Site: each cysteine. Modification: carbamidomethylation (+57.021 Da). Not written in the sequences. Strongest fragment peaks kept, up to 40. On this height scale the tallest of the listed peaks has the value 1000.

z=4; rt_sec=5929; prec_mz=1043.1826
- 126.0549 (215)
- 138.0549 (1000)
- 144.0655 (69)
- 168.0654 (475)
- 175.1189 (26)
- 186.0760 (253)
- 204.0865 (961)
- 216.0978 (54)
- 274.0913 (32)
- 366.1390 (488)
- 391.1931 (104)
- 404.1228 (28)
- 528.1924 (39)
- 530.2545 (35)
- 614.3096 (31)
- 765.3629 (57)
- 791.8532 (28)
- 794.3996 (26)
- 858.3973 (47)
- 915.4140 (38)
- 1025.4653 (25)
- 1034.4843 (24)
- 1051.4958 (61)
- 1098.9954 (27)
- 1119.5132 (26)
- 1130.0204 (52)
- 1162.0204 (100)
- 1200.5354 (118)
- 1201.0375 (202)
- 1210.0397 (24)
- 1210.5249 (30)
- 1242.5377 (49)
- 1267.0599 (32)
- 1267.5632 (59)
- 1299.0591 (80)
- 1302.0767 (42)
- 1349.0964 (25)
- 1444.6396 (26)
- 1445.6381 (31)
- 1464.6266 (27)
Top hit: no confident match
Precursor neutral mass: 4168.701 Da

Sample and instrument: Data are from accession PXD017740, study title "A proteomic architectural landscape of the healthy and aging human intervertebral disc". The specimen is from Homo sapiens. The sample: material: intervertebral disc; extract: 4M guanidine hydrochloride extract, tryptic peptides; fraction: high pH reversed-phase fraction 2. Protein cleavage by trypsin. The instrument was Orbitrap Fusion Lumos, and the fragmentation method was HCD.